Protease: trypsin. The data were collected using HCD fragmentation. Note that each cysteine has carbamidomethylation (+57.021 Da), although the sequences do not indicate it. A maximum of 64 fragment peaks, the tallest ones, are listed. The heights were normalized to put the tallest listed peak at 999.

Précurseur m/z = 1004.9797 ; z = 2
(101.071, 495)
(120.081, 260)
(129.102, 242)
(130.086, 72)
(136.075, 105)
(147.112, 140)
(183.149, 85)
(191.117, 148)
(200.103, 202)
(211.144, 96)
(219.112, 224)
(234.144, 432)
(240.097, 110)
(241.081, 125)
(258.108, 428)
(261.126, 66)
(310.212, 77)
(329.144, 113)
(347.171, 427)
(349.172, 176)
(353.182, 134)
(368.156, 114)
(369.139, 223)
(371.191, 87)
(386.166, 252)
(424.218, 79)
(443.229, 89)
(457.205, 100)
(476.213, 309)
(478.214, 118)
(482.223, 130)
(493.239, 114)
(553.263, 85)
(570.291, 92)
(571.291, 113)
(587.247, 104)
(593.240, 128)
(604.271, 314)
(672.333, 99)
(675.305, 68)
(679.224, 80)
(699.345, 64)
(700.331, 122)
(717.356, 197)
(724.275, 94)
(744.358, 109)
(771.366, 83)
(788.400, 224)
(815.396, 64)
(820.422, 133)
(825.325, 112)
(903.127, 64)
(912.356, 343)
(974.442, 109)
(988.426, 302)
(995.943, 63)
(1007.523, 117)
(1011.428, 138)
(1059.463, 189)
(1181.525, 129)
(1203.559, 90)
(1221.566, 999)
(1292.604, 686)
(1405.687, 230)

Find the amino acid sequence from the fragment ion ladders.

Precursor (2+) at m/z 1004.9797: neutral mass 2007.945 Da.

y series, reading in from the C-terminus, initial value water plus a proton (19.018):
y1 147.112: +128.094 = K
y2 234.144: +87.032 = S
y3 349.172: +115.028 = a mass that would fit D
y4 478.214: +129.042 = E
y5 593.240: +115.026 = D
y6 724.275: +131.035 = M
y7 825.325: +101.050 = T
y8 912.356: +87.031 = S
y9 1011.428: +99.072 = V
y11 1221.566: +210.138 = maybe L/I + P; order not shown
y12 1292.604: +71.038 = A
y13 1405.687: +113.083 = L/I
From the end of the y ladder to the whole peptide (MH+): 603.27 = a gap that this step does not resolve

The b ions, taken from the N-terminus, build up from a proton (1.007):
b2 219.112: +218.105 = maybe A + F; order not shown
b3 347.171: +128.059 = Q
b4 476.213: +129.042 = E
b5 604.271: +128.058 = Q
b6 717.356: +113.085 = L/I
b7 788.400: +71.044 = A

Result: (218.105 Da)QEQLA(210.138 Da)VSTMDE(115.028 Da)SK, incomplete where a mass is shown. L = Leu or Ile.

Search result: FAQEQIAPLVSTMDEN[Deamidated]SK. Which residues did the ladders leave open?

- FA: calculated 218.106, observed 218.105
- PL: calculated 210.137, observed 210.138
- N[Deamidated]: calculated 115.027, observed 115.028
The whole peptide comes to 2007.946 Da, against 2007.945 measured.

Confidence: 99%
Fragment ions:
101.071 → imm(Q)
120.081 → imm(F)
129.102 → y1-H2O
130.086 → y1-NH3
147.112 → y1
183.149 → internal PL-CO
191.117 → a2
200.103 → internal AQ
211.144 → internal PL
219.112 → b2
234.144 → y2
240.097 → internal QE-H2O
258.108 → internal QE
310.212 → internal PLV
329.144 → internal AQE
347.171 → b3
349.172 → y3
353.182 → internal EQI-H2O
368.156 → internal QEQ-H2O
371.191 → internal EQI
386.166 → internal QEQ
457.205 → internal AQEQ
476.213 → b4
478.214 → y4
587.247 → b5-NH3
593.240 → y5
604.271 → b5
699.345 → b6-H2O
700.331 → b6-NH3
717.356 → b6
724.275 → y6
771.366 → b7-NH3
788.400 → b7
825.325 → y7
912.356 → y8
1011.428 → y9
1203.559 → y11-H2O
1221.566 → y11
1292.604 → y12
1405.687 → y13